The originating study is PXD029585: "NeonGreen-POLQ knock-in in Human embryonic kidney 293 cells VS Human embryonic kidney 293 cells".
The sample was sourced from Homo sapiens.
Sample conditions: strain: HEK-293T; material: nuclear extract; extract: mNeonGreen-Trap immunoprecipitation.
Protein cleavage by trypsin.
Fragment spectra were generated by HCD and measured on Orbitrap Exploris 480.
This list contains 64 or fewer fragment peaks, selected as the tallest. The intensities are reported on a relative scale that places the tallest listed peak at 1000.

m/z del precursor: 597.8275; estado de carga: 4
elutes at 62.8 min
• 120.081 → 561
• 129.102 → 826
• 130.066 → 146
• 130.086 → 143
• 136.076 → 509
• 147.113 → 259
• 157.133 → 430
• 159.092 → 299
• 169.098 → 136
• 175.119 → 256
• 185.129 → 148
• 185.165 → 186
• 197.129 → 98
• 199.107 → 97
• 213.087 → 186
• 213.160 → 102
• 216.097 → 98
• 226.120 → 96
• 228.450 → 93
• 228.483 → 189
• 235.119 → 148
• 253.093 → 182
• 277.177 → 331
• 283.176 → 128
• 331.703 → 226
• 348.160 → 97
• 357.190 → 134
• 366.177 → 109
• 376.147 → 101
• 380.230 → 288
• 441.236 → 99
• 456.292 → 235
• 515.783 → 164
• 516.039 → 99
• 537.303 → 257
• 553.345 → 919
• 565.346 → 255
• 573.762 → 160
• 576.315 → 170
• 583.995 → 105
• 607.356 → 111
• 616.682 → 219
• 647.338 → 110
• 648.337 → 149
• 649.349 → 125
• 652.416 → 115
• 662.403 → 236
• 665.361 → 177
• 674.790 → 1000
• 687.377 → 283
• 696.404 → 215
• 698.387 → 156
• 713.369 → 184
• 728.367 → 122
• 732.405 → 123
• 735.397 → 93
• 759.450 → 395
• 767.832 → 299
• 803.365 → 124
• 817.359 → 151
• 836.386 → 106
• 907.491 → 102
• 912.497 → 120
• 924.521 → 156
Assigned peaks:
imm. F 120.081
y1-H2O 129.102
y1-NH3 130.086
y1 147.113
a2 157.133
b2 185.129
y3++ 197.129
y5 537.303
b10-H2O++ 576.315
y6-NH3 648.337
b11++ 649.349
y6 665.361
b13-H2O++ 732.405
y19+++ 735.397
y8 907.491
b8 912.497
Sequences that fit:
#1 ALSQNRELKEQLAELQSGFVK (90%)
Chemical formula: C104H174N30O34
Precursor error: +0.0 ppm
Cleavages seen: 8 of 20
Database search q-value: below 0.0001
From protein: Golgin subfamily A member 2 (GOLGA2, Q08379)
Protein positions: 538-558
Protein's organism: Homo sapiens
Observed mass: 2387.281 Da
Apparently also in the isolation window: HDLPLHPAVVKPHLGHVPDYLVPPALR, 5+, precursor 598.34. Ions: y1 175.119, b2 253.093, b3 366.177, y4 456.292, y5 553.345, y6 652.416